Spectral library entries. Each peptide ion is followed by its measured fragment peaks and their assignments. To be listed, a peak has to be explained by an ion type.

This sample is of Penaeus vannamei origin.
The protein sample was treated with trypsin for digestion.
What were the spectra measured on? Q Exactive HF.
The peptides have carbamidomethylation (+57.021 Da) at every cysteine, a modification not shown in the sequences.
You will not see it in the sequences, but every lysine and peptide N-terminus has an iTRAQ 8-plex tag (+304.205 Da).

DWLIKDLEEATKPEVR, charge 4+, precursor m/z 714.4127
	102.055	23 "imm(E)"
	159.091	26 "imm(W)"
	175.119	38 "y1"
	274.187	61 "y2"
	420.234	100 "b1"
	500.284	36 "y4"
	606.314	20 "b2"
	690.407	25 "b6++"
	719.392	24 "b3"
	738.421	24 "y10++"
	785.787	12 "b12+++"
	812.483	15 "y15+++"
	832.479	16 "b4"
Posterior probability: 99%

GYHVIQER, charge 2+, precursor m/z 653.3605
	101.072	16 "imm(Q)"
	110.072	66 "imm(H)"
	112.087	13 "imm(R-NH3)"
	175.119	100 "y1"
	362.229	58 "b1"
	371.193	15 "int. IQE"
	381.214	21 "b4++"
	432.217	13 "y3"
	497.298	23 "a2"
	525.293	31 "b2"
	545.304	27 "y4"
	634.359	20 "a3"
	644.372	32 "y5"
	644.858	15 "prec-NH3++"
	662.352	37 "b3"
	761.423	23 "b4"
	781.435	42 "y6"
	874.508	17 "b5"
	944.498	18 "y7"
Posterior probability: 99%